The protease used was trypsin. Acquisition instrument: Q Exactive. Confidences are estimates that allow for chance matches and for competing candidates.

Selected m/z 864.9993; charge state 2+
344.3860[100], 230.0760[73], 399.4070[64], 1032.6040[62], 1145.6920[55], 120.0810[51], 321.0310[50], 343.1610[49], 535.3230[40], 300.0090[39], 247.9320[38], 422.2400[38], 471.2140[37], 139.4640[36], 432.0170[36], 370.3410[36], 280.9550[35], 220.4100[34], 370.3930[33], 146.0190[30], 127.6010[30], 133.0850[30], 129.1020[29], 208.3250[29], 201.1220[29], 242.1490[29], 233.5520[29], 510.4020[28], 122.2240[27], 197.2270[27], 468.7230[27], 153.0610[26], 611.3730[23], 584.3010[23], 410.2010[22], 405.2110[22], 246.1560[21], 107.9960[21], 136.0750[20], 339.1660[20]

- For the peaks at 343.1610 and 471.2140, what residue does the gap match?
  Here the gap is 128.0530, a match for glutamine (Q) with its residue mass of 128.0586.

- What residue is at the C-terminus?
  Lysine, K.

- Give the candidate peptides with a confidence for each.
  NDIQIIAEALLIQFK (99%)

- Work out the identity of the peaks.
  120.0810 -> F immonium; 129.1020 -> y1-H2O; 230.0760 -> b2; 343.1610 -> b3; 405.2110 -> y3-NH3; 422.2400 -> y3; 471.2140 -> b4; 535.3230 -> y4; 584.3010 -> b5; 1032.6040 -> y9; 1145.6920 -> y10

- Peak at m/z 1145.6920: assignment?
  The peak at m/z 1145.6920 comes from y10, that is, the last 10 residues (IAEALLIQFK), charge 1+.

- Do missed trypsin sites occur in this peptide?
  There are none.